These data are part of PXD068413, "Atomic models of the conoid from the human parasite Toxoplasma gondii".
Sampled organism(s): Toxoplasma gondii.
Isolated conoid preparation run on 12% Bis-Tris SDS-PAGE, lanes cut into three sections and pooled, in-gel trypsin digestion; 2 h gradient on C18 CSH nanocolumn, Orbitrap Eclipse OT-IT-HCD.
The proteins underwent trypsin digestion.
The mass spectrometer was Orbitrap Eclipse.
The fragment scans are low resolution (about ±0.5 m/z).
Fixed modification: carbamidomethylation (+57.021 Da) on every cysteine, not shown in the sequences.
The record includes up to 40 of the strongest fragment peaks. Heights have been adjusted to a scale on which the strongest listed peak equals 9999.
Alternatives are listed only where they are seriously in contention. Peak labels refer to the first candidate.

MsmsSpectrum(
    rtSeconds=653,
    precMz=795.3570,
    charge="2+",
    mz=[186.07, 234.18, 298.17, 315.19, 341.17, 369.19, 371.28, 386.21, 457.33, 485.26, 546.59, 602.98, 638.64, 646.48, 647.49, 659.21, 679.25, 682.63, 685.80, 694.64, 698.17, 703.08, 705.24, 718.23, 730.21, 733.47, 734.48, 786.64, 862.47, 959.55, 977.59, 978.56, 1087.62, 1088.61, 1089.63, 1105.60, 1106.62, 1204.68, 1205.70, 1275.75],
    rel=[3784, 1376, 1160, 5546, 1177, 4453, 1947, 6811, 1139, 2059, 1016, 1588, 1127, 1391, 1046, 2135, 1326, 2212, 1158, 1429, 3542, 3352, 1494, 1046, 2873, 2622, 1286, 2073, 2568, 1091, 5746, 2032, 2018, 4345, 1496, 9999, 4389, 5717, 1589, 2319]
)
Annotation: {"234.18": "y2", "371.28": "y3", "646.48": "y6", "733.47": "y7", "862.47": "y8", "977.59": "y9", "1105.60": "y10", "1204.68": "y11", "602.98": "y11++", "1275.75": "y12", "638.64": "y12++", "703.08": "y13++", "186.07": "b2", "315.19": "b3", "386.21": "b4", "485.26": "b5", "959.55": "y9-H2O", "1087.62": "y10-H2O", "298.17": "b3-NH3", "369.19": "b4-NH3", "457.33": "a5", "786.64": "precursor-H2O++", "734.48": "y7 isotope", "978.56": "y9 isotope", "1106.62": "y10 isotope", "1205.70": "y11 isotope"}
Sequence: ANEAVQDESSSTHSK (prob. 99%)
Elemental formula: C62H100N20O29
Monoisotopic mass: 1588.6965 Da
Error: +1.8 ppm
Matched intensity: 75%
Cleavages seen: 10 of 14
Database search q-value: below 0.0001
Source protein: Ribosome-binding factor A (TGME49_298040, S8F8G9)
Location: 505-519
Precursor neutral mass: 1588.699 Da
Order not shown by the fragments: A1-N2, S10-T12, S14-K15